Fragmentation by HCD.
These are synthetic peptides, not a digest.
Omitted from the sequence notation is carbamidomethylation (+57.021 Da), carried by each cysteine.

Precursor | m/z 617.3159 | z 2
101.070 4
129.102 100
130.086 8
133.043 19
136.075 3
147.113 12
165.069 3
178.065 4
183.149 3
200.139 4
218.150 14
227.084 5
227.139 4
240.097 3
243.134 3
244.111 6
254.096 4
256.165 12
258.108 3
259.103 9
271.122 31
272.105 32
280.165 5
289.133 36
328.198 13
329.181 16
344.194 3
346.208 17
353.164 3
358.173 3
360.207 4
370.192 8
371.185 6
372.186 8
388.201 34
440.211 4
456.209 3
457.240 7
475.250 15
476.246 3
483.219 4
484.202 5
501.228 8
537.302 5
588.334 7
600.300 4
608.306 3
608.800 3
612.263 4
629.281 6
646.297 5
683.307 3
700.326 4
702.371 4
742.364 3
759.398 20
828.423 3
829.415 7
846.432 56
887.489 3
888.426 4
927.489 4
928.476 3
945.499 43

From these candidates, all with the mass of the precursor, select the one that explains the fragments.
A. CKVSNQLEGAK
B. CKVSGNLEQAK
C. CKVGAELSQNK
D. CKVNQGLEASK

Result: B, CKVSGNLEQAK.

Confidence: 0.99
Fragment matches: 101.07 [imm. Q] | 129.10 [y1-H2O] | 130.09 [y1-NH3] | 133.04 [a1] | 147.11 [y1] | 200.14 [y2-H2O] | 218.15 [y2] | 240.10 [internal EQ-H2O] | 243.13 [internal LE] | 258.11 [internal EQ] | 259.10 [internal SGN] | 271.12 [b2-H2O] | 272.11 [b2-NH3] | 289.13 [b2] | 328.20 [y3-H2O] | 329.18 [y3-NH3] | 346.21 [y3] | 358.17 [internal VSGN] | 360.21 [a3] | 370.19 [b3-H2O] | 371.19 [b7-H2O 2+] | 372.19 [internal SGNL] | 388.20 [b3] | 457.24 [y4-H2O] | 475.25 [y4] | 537.30 [y10 2+] | 588.33 [y5] | 608.31 [prec-H2O 2+] | 608.80 [prec-NH3 2+] | 646.30 [b6] | 702.37 [y6] | 759.40 [y7] | 828.42 [y8-H2O] | 846.43 [y8] | 888.43 [b8] | 927.49 [y9-H2O] | 928.48 [y9-NH3] | 945.50 [y9]